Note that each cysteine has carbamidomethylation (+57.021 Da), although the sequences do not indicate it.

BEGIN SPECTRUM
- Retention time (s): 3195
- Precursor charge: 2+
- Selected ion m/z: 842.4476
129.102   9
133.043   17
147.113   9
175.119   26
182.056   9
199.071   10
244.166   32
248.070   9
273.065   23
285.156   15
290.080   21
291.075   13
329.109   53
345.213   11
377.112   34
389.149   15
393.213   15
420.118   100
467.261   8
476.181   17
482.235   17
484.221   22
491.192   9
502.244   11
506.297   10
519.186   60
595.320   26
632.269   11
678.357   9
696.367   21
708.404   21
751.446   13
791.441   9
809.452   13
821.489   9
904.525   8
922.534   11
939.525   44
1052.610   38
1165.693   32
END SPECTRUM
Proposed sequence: [Carbamyl]-SCEVIIGSTHVLTPK
Assignment confidence: 0.90
Lower-ranked matches: nothing close
Modifications: carbamylation on the N-terminus | Calculated mass: 1682.8662 Da | Error: +8.6 ppm | Matched intensity: 53% | Species: Homo sapiens | Order not fixed by the main ion series: S1-C2, G7-L12
Peaks accounted for: 129.10 y1-H2O | 133.04 immonium C(cam) | 147.11 y1 | 244.17 y2 | 273.07 b2-H2O | 290.08 internal-CE | 291.08 b2 | 345.21 y3 | 389.15 internal-CEV | 420.12 b3 | 491.19 a4 | 519.19 b4 | 632.27 b5 | 939.53 y9 | 1052.61 y10 | 1165.69 y11

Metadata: The biological source of the sample is Homo sapiens. Sample conditions: clinical group: histologically normal; time: adult; material: CD4+ T cells; extract: basic reversed-phase peptide fractionation; method: basic reversed-phase fractionation, LTQ Orbitrap Elite; fraction: 24. Enzyme used for proteolysis: trypsin. The technique used to fragment the peptides was HCD.